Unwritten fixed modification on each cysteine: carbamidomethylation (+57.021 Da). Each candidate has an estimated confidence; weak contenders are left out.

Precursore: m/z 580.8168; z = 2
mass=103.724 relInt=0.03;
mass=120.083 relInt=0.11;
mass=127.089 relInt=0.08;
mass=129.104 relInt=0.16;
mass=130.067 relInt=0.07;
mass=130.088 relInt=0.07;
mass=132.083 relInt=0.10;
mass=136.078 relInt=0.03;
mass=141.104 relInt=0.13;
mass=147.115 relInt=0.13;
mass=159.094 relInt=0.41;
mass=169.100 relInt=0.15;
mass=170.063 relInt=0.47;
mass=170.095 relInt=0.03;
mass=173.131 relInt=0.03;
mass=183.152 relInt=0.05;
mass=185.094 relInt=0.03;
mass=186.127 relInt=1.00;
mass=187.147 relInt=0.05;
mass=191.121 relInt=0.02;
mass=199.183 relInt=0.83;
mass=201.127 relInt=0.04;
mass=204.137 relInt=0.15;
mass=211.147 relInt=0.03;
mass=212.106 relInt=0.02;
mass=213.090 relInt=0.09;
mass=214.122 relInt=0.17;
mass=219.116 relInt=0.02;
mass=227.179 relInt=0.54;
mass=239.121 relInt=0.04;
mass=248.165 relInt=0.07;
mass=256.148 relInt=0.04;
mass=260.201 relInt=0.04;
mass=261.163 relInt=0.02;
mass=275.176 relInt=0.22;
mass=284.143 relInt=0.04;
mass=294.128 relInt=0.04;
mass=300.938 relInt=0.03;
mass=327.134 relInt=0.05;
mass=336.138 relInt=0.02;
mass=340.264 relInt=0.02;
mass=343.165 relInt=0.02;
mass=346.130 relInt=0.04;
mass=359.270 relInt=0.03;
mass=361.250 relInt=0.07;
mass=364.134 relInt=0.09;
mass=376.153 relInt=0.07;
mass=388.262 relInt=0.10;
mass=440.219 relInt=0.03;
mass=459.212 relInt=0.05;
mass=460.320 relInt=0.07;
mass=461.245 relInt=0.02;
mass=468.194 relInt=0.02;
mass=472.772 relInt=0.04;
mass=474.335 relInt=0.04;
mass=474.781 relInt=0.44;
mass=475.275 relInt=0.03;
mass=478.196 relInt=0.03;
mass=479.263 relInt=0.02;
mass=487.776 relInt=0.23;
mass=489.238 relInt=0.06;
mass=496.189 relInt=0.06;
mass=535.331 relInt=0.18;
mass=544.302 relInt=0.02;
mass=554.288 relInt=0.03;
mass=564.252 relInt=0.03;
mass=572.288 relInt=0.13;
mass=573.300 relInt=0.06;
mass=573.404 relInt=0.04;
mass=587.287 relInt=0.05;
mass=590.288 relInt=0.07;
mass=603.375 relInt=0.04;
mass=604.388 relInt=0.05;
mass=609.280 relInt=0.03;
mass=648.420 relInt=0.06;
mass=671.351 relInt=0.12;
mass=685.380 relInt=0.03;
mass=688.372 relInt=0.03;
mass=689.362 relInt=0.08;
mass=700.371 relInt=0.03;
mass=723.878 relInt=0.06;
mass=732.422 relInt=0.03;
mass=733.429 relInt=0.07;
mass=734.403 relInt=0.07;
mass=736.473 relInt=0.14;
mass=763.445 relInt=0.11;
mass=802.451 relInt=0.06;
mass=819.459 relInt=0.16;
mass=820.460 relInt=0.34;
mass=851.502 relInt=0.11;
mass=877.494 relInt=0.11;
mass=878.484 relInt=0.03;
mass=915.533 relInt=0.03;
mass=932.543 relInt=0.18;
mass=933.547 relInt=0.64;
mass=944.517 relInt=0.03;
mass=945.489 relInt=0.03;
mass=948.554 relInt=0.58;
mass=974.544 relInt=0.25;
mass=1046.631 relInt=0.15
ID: WPNDIFIAGK (high)
Error: +14.2 ppm
Explained intensity: 32%
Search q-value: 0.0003
Protein's organism: Brochothrix thermosphacta
Observed mass: 1159.619 Da
Residues the ladder does not order: none
Interpreted peaks: 147.115: y1, 204.137: y2, 275.176: y3, 388.262: y4, 535.331: y5, 648.420: y6, 763.445: y7, 877.494: y8, 974.544: y9, 487.776: y9^2+, 284.143: b2, 129.104: y1-H2O, 130.088: y1-NH3, 186.127: y2-H2O, 479.263: y9-NH3^2+, 496.189: b4-NH3, 609.280: b5-NH3, 256.148: a2, 327.134: int PND, 343.165: int NDI, 440.219: int PNDI, 587.287: int PNDIF, 120.083: imm F, 159.094: imm W
Probably mixed in: ILLSEELLTK [z=2] - 227.179: b2, 248.165: y2, 340.264: b3, 361.250: y3, 474.335: y4, 732.422: y6, 819.459: y7, 932.543: y8

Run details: Sample details: material: bacterial cells; medium: meat simulation medium; time: exponential growth phase. Proteins were subjected to digestion with trypsin. The spectra come from Q Exactive HF-X, and fragmentation was by HCD.